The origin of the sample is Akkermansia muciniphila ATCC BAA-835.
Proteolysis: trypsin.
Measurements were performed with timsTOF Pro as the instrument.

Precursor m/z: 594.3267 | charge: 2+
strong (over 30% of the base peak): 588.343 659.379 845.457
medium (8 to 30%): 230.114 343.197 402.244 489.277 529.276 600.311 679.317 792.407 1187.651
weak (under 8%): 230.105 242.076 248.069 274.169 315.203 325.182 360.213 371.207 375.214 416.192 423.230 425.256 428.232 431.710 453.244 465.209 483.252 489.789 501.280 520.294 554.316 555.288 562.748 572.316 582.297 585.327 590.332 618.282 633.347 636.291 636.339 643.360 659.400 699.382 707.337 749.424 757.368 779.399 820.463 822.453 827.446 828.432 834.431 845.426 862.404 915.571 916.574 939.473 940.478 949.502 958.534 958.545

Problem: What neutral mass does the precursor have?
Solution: Taking the proton mass 1.00728 off the m/z and then multiplying by 2 gives 1186.639 Da.

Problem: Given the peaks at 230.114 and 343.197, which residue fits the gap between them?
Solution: That is a gap of 113.083, so it matches leucine or isoleucine (L/I) (residue mass 113.084).

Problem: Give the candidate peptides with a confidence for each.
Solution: TGALWAVSGGLR
Certainty: almost certain

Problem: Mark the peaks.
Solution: 230.114 [b(3)], 315.203 [a(4)], 325.182 [b(4)-H2O], 343.197 [b(4)], 371.207 [ALW internal], 402.244 [y(4)], 423.230 [y(8)++], 489.277 [y(5)], 501.280 [a(5)], 529.276 [b(5)], 572.316 [a(6)], 582.297 [b(6)-H2O], 585.327 [p-H2O++], 588.343 [y(6)], 600.311 [b(6)], 659.379 [y(7)], 699.382 [b(7)], 827.446 [y(8)-H2O], 828.432 [y(8)-NH3], 845.457 [y(8)], 958.545 [y(9)], 1187.651 [p]